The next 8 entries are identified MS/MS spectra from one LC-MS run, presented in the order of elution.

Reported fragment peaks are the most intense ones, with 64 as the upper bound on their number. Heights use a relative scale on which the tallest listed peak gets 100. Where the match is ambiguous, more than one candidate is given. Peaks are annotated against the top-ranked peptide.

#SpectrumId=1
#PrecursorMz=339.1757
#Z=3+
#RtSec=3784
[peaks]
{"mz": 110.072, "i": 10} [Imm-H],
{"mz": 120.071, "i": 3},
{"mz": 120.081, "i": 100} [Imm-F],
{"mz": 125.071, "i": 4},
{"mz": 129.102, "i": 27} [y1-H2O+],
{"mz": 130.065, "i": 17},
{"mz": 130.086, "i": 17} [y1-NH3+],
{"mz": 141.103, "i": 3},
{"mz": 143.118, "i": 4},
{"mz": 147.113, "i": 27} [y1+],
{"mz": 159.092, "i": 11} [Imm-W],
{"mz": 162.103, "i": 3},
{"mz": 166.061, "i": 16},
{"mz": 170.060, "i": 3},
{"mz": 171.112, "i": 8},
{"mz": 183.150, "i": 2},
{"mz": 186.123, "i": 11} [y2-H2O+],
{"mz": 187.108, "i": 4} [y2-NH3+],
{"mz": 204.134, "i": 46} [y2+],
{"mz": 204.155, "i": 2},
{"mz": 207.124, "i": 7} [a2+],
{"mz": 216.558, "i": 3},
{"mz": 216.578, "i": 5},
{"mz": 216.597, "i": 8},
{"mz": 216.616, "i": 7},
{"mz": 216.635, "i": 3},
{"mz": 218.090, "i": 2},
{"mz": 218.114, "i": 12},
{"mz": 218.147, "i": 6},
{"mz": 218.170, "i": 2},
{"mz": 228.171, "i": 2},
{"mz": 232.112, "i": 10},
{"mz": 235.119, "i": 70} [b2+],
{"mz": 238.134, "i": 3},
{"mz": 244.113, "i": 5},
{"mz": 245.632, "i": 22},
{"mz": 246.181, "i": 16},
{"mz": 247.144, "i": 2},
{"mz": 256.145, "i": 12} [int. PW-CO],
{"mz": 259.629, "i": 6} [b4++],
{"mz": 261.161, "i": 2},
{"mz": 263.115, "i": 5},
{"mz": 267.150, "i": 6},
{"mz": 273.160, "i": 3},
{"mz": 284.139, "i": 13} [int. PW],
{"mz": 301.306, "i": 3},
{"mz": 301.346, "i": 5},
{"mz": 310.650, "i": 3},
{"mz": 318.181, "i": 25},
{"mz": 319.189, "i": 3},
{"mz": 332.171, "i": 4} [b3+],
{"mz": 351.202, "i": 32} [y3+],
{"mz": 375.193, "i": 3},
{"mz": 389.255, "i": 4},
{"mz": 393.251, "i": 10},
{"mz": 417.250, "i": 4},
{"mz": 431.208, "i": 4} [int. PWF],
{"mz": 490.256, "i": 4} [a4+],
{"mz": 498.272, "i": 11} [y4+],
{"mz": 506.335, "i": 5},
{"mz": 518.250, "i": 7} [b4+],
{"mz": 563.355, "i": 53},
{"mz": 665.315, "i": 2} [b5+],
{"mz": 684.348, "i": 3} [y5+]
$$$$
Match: PHPWFFGK
P(correct): 99%
Next best: none
Precursor mass error: -2.3 ppm | Cleavages seen: 6 of 7 | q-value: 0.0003 | Source protein: Growth factor receptor-bound protein 2 (Grb2, Q60631) | Taxon: Mus musculus | Precursor neutral mass: 1014.505 Da | Order not shown by the fragments: P1-H2

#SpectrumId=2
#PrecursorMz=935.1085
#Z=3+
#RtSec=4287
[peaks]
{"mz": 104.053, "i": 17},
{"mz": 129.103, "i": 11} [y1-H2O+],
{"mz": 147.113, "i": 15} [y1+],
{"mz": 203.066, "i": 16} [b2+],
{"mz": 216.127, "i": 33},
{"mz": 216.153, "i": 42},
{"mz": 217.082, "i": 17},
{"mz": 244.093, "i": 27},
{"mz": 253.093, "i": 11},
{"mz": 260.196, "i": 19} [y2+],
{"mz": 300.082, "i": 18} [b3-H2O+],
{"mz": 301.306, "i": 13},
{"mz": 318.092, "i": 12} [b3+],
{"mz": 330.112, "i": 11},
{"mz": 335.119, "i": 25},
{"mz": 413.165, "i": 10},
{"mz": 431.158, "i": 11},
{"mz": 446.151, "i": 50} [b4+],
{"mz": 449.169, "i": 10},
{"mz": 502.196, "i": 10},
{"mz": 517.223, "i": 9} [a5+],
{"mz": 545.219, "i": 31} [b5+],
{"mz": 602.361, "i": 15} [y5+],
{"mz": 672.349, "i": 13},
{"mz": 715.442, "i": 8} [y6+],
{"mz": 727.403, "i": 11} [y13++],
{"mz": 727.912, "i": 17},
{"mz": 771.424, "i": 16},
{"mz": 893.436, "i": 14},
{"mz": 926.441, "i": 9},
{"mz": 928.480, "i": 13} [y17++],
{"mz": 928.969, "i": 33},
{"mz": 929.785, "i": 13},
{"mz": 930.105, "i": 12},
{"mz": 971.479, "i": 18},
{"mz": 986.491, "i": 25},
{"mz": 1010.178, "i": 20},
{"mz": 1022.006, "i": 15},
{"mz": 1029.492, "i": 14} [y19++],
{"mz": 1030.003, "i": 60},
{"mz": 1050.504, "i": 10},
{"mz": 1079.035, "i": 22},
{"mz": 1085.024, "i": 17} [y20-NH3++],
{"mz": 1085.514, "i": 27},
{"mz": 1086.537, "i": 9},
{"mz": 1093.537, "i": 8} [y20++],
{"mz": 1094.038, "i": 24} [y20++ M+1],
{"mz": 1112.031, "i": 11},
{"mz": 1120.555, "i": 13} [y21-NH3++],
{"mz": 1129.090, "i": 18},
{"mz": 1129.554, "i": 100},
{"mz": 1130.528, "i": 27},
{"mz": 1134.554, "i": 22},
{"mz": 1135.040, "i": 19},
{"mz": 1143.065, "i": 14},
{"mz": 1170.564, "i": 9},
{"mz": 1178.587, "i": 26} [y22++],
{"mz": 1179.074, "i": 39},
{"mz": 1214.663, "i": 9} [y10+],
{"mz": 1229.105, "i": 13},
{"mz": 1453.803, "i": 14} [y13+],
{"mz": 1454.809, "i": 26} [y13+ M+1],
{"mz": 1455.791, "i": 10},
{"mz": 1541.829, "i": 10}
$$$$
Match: DSDQVAQSDGEESPAAEEQLLGERIK isolated at M+2
P(correct): 85%
Next best: DSDQVAQ[Deamidated]SDGEESPAAEEQLLGERIK isolated at M+1 (15%)
Either deamidation, or the instrument picked a heavier isotope.
Cleavages seen: 13 of 25 | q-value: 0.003 | Source protein: Protein transport protein Sec31A (Sec31a, Q3UPL0) | Taxon: Mus musculus | Precursor neutral mass: 2802.304 Da (M+2 peak) | Order not shown by the fragments: D1-S2, S8-D9, G10-S13, P14-A16, E17-L20, G22-R24

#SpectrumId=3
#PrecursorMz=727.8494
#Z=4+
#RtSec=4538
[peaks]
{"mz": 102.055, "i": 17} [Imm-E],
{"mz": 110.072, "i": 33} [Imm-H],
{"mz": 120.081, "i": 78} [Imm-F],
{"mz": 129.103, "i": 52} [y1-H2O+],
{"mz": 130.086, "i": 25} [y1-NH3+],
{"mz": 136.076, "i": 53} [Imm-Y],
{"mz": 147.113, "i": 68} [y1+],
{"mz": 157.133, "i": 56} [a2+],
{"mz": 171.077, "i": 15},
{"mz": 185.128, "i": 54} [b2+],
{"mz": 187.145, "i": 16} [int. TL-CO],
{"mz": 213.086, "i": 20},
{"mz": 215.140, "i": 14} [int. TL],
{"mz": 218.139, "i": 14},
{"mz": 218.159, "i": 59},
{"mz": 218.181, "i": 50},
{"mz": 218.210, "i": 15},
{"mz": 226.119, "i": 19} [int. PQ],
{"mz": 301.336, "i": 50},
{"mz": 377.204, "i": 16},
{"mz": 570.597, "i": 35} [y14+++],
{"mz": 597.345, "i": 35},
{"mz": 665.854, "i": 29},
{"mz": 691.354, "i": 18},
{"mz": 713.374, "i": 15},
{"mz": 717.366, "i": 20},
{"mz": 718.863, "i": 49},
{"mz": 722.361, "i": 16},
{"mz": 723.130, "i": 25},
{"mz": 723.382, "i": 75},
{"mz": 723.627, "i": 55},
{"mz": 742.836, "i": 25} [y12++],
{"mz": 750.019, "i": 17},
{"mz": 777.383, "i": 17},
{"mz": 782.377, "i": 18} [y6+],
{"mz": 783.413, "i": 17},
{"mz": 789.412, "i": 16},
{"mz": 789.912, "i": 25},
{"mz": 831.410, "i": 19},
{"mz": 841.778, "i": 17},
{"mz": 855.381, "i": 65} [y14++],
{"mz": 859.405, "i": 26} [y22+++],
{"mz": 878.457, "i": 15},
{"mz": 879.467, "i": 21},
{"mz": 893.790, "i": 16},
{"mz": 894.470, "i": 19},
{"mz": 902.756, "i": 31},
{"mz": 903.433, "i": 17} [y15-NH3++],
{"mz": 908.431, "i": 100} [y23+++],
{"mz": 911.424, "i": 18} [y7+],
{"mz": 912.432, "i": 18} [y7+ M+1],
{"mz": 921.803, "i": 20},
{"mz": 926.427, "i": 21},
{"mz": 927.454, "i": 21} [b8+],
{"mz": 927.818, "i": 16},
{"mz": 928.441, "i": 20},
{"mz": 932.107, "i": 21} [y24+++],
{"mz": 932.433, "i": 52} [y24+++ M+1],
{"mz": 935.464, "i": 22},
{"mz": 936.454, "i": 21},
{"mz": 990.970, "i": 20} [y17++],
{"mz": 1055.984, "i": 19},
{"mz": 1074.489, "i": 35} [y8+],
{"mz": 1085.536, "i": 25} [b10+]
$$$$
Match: LAFTLDHETGLPQGCHIYEYRDSNK isolated at M+1
P(correct): 90%
Next best: none
Cleavages seen: 11 of 24 | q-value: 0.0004 | Source protein: DIS3-like exonuclease 2 (Dis3l2, Q8CI75) | Taxon: Mus musculus | Precursor neutral mass: 2907.368 Da (M+1 peak) | Order not shown by the fragments: T4-E8, T9-G10, P12-Q13, G14-I17, Y20-N24

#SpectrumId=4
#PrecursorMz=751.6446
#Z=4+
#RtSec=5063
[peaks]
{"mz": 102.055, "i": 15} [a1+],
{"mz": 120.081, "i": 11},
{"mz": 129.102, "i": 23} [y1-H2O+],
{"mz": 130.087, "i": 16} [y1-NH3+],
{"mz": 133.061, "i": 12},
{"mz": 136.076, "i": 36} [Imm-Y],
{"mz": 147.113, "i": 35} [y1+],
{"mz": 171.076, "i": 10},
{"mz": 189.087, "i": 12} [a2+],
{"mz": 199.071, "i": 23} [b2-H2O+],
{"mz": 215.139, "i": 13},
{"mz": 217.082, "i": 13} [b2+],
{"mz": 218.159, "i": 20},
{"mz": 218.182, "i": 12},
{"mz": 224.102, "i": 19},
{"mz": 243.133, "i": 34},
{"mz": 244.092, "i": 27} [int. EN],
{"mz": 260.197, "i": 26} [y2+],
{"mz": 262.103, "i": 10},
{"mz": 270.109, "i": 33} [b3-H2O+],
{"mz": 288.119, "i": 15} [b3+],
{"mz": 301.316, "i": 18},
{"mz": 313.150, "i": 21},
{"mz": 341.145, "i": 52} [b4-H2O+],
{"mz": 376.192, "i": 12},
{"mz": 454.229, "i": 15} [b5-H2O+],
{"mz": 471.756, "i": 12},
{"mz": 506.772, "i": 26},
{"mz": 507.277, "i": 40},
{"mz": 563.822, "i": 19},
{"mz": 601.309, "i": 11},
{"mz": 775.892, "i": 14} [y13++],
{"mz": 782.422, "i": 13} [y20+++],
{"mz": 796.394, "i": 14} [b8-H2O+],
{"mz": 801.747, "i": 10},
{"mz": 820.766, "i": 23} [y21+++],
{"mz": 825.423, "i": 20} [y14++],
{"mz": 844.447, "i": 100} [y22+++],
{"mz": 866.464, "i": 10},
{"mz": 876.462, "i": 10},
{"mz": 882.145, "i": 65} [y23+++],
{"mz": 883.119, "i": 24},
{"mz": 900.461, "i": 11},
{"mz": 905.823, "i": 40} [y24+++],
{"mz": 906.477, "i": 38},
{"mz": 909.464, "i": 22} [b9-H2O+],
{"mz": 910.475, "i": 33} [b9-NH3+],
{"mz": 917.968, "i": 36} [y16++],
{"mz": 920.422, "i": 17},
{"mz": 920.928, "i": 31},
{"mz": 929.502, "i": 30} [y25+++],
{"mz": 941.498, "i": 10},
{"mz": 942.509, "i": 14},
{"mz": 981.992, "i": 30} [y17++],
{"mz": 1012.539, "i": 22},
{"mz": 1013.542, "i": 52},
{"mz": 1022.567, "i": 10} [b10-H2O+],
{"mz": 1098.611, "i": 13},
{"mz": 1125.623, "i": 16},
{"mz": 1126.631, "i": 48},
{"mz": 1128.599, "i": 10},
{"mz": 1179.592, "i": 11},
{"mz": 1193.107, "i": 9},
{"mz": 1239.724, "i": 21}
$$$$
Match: ESAALADRLIQGQVTRAQEAEENYVIK isolated at M+1
P(correct): 90%
Next best: none
Cleavages seen: 12 of 26 | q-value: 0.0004 | Source protein: Ecotropic viral integration site 5 like (Evi5l, H3BKQ3) | Taxon: Mus musculus | Precursor neutral mass: 3002.549 Da (M+1 peak) | Order not shown by the fragments: E1-S2, R8-I10, G12-Q13, T15-V25

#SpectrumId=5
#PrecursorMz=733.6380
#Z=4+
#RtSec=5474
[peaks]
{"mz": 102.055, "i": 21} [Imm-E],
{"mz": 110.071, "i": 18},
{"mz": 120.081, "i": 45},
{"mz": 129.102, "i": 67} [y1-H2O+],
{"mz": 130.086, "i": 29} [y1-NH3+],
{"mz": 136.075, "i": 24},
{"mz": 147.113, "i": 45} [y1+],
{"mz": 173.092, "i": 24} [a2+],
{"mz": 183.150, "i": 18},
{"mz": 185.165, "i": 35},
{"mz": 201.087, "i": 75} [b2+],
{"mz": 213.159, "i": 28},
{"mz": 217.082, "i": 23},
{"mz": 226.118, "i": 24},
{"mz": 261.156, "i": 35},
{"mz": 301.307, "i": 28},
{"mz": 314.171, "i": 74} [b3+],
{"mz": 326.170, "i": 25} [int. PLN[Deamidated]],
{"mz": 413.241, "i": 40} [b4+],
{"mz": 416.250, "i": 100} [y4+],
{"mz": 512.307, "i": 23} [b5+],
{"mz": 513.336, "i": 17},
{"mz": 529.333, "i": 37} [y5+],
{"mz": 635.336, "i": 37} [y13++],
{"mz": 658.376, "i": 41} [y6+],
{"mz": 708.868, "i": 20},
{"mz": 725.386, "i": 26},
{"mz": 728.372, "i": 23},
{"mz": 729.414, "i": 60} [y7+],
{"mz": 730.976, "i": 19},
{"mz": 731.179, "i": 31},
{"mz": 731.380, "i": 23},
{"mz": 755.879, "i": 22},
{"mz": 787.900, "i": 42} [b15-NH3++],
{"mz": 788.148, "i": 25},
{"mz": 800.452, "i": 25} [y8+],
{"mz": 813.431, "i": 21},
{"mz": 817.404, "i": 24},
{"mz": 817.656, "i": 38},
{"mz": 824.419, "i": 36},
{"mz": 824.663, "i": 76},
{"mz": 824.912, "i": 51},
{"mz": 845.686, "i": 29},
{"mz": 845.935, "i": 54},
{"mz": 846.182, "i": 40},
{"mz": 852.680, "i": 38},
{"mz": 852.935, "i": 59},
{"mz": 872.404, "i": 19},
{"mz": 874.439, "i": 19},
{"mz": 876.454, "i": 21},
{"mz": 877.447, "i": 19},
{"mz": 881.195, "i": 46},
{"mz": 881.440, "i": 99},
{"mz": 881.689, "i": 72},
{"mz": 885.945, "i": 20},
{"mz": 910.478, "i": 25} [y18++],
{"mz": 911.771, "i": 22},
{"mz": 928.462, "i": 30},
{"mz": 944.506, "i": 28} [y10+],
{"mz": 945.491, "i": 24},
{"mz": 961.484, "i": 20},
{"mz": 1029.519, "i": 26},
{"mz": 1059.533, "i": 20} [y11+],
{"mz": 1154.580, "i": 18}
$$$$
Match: AELVVIEDAATPREPAPLN[Deamidated]GSAAELPATK
P(correct): 95%
Next best: none
Precursor mass error: -0.3 ppm | Cleavages seen: 14 of 28 | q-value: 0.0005 | Source protein: Paralemmin-1 (Palm, Q9Z0P4) | Taxon: Mus musculus | Precursor neutral mass: 2930.523 Da | Order not shown by the fragments: A1-E2, I6-T11, P12-A16, P17-L18, G20-S21, P26-T28

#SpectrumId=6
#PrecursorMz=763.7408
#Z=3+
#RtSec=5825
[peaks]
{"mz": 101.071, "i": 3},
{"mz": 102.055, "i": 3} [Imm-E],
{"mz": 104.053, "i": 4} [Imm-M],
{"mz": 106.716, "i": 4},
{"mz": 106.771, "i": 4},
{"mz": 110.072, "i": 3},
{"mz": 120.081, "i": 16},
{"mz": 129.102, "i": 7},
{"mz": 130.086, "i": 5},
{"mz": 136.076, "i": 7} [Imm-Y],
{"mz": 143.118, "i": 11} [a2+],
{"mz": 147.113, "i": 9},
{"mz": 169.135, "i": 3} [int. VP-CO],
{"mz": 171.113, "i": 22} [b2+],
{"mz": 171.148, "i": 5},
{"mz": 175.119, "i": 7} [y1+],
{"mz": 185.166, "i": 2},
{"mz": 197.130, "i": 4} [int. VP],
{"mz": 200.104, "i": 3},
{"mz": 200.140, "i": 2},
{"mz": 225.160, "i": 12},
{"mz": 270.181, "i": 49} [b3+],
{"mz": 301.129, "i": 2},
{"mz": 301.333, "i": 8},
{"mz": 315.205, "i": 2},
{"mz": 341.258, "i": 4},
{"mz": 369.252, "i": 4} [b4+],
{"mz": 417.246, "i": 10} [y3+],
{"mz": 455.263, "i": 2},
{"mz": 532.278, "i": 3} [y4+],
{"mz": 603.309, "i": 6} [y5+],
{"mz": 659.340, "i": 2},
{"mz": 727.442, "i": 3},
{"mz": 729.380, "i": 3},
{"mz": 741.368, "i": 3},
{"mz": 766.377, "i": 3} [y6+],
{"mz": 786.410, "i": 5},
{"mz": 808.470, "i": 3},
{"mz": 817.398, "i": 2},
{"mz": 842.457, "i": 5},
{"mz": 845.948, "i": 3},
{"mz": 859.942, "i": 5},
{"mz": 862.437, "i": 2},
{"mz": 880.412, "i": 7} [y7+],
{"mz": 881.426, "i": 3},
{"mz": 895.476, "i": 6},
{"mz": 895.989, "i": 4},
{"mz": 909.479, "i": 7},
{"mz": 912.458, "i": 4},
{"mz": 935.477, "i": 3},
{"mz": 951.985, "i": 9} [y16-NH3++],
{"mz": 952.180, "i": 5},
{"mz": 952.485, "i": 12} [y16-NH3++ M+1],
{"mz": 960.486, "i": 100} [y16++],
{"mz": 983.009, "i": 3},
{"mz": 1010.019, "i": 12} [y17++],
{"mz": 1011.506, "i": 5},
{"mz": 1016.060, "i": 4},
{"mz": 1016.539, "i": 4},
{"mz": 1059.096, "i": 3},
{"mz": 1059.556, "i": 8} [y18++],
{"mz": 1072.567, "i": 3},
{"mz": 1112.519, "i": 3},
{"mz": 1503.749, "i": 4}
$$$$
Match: GLVVPVIRNVETMNYADIER isolated at M+1
P(correct): 99%
Next best: none
Cleavages seen: 9 of 19 | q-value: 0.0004 | Source protein: Dihydrolipoyllysine-residue succinyltransferase component of 2-oxoglutarate dehydrogenase complex, mitochondrial (Dlst, Q9D2G2) | Taxon: Mus musculus | Precursor neutral mass: 2288.201 Da (M+1 peak) | Order not shown by the fragments: G1-L2, P5-M13, I18-E19

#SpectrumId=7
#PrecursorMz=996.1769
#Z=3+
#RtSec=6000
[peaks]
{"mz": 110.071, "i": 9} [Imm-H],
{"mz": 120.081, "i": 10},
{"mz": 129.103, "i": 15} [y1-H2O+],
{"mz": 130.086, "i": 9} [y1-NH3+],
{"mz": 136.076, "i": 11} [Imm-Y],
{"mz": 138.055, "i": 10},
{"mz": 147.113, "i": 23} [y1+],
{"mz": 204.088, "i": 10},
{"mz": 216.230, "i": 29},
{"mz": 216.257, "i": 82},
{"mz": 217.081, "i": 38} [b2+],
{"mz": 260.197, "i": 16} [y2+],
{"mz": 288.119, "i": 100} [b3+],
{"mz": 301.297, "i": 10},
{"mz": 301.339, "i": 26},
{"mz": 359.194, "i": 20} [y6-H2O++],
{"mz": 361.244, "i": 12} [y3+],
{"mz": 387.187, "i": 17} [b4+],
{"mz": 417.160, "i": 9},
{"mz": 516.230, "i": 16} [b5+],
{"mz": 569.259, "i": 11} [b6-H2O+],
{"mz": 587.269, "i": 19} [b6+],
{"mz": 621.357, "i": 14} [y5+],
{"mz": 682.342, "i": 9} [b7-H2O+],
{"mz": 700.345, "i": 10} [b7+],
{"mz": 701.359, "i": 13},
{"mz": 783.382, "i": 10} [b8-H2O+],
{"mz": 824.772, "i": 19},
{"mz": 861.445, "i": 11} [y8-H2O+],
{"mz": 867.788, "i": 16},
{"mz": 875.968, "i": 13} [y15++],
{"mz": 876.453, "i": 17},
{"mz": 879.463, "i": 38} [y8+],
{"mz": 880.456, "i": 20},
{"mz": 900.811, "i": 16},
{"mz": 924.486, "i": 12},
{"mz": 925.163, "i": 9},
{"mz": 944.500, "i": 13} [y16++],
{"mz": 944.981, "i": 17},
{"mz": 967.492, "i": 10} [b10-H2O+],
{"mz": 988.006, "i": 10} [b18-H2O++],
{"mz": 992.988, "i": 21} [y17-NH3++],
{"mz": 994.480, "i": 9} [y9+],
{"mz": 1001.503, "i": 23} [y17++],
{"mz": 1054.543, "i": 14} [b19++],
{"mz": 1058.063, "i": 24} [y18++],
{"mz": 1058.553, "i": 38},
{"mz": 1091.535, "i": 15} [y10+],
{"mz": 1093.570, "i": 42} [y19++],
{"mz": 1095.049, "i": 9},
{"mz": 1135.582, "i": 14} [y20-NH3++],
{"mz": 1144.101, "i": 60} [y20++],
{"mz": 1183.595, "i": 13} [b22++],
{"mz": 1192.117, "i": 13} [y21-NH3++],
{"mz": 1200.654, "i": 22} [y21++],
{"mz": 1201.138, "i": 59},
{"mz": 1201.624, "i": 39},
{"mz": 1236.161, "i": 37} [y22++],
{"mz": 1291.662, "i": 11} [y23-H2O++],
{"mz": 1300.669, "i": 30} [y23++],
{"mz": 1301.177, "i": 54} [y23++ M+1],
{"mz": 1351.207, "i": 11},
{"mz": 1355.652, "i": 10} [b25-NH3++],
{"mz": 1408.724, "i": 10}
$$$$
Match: TDAVEALTALNHYQIRVPN[Deamidated]GSNPYTLK
P(correct): 99%
Next best: none
Precursor mass error: -3.6 ppm | Cleavages seen: 18 of 26 | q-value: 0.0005 | Source protein: Heterogeneous nuclear ribonucleoprotein L-like (Hnrnpll, Q921F4) | Taxon: Mus musculus | Precursor neutral mass: 2985.509 Da | Order not shown by the fragments: T1-D2, Y13-V17, G20-N22, P23-Y24

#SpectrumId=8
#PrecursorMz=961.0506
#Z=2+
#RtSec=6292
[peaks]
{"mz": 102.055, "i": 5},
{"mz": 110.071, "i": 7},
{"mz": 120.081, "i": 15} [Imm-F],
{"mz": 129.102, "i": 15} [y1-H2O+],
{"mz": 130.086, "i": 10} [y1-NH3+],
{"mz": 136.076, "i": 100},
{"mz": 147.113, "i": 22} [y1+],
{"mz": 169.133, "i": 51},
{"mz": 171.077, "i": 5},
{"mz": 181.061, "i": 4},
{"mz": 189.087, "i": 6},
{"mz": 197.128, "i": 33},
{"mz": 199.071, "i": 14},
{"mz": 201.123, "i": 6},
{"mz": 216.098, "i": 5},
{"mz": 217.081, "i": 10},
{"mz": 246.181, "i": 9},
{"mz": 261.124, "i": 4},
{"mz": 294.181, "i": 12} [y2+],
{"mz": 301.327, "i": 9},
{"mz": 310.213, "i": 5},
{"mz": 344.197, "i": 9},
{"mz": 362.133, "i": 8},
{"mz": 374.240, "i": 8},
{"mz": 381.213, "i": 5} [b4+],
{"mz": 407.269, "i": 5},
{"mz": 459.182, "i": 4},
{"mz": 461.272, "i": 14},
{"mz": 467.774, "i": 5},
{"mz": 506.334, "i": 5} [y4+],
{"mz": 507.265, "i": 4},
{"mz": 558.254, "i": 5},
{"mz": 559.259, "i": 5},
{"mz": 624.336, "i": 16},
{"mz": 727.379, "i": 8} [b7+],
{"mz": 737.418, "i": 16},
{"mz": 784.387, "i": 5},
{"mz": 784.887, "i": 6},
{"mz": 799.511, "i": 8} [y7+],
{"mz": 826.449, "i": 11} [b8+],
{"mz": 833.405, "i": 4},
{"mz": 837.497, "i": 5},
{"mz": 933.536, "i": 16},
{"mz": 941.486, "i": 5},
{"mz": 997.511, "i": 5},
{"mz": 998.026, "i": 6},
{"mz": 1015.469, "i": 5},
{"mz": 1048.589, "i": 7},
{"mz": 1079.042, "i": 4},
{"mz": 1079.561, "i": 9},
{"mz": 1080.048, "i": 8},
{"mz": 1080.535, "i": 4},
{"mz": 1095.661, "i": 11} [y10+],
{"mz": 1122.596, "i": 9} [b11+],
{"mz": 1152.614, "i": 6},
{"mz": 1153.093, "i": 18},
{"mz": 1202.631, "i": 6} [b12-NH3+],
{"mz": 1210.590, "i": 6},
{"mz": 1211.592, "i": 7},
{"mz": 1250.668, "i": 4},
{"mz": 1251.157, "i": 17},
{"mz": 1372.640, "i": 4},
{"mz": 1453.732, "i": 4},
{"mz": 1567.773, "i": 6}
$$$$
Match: PPSVFAQVPQAPPVLVFK
P(correct): 90%
Next best: none
Precursor mass error: -0.3 ppm | Cleavages seen: 7 of 17 | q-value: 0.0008 | Source protein: Aspartate aminotransferase, cytoplasmic (Got1, P05201) | Taxon: Mus musculus | Precursor neutral mass: 1920.087 Da | Cleavage: one end was not made by the enzyme | Order not shown by the fragments: P1-V4, F5-Q7, P9-A11, P12-V14, L15-V16

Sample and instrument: Material from Mus musculus was analysed. Label-free total protein approach proteomics comparing young (1 month) and aged (22 month) mouse brains. Hippocampus, frontal cortex and cerebellum from five animals per age group were analysed to assess age-related changes in energy metabolism and neurotransmission proteins. Protease used: trypsin. Fragmentation: HCD; instrument: Q Exactive HF.